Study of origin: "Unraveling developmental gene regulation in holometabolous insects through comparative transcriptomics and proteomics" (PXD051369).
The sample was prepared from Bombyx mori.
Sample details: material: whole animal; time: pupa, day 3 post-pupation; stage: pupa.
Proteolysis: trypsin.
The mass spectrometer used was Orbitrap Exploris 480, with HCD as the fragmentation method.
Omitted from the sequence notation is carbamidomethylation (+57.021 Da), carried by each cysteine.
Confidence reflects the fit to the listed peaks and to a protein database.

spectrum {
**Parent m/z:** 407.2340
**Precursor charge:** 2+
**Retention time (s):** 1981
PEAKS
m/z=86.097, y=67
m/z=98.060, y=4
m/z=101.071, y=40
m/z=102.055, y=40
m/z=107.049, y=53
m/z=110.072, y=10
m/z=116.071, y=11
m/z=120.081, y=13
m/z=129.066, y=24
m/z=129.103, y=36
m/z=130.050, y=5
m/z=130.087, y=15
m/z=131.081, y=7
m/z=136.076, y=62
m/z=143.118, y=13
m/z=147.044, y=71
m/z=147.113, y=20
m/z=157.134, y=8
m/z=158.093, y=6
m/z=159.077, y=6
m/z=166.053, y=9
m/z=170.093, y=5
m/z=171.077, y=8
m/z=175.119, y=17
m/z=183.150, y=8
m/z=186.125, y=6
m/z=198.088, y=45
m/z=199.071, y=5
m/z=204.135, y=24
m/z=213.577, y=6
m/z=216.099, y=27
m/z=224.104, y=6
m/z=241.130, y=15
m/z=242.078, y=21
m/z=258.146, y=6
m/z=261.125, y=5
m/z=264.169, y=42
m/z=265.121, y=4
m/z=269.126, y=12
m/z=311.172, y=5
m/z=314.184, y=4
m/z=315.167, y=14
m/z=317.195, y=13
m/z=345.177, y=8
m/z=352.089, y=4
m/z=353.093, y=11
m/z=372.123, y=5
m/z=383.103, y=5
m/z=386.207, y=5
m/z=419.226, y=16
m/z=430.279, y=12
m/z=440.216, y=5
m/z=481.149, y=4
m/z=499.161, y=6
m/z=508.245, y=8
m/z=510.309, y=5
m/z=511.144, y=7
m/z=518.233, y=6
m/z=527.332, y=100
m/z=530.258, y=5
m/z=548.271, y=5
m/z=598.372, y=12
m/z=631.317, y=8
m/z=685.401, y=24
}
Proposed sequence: GASAPLAAR (99%)
Error: +3.7 ppm
Explained intensity: 42%
Order taken from the database: G1-A2
Explained peaks:
86.10	L/I immonium
101.07	a2
129.07	b2
131.08	internal AS-CO
158.09	y1-NH3
159.08	internal AS
175.12	y1
198.09	b3-H2O
216.10	b3
264.17	y5²⁺
269.13	b4-H2O
317.20	y3
430.28	y4
510.31	y5-NH3
527.33	y5
598.37	y6
685.40	y7